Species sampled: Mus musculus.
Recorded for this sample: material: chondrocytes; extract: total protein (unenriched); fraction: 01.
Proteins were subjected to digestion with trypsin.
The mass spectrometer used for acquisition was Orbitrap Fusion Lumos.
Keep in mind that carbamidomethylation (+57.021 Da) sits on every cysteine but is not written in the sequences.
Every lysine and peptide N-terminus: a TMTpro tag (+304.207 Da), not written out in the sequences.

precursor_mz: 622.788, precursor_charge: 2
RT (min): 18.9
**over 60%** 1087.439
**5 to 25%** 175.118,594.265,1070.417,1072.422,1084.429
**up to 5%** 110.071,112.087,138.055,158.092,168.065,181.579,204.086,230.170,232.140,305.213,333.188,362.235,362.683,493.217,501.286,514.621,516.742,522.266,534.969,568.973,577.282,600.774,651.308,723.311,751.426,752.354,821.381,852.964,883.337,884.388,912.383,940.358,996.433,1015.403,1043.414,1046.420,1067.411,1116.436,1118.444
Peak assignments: 112.087: imm. R-NH3 | 158.092: y1-NH3 | 175.118: y1 | 232.140: y2 | 305.213: cleaved tag | 333.188: y3 | 362.235: b1 | 493.217: y4 | 522.266: b2 | 594.265: y5 | 651.308: b3 | 723.311: y6 | 752.354: b4 | 883.337: y7 | 884.388: a5 | 912.383: b5
Sequence: GCETCTGR (90%)
PTMs: only the fixed ones
Theoretical neutral mass: 1243.5610 Da
Matched intensity: 17%
Cleavages seen: 7 of 7
Source protein: Proprotein convertase subtilisin/kexin type 6 (Pcsk6, F6XJP7)
Location: 742-749
Organism: Mus musculus
Residues whose order the peaks leave open: none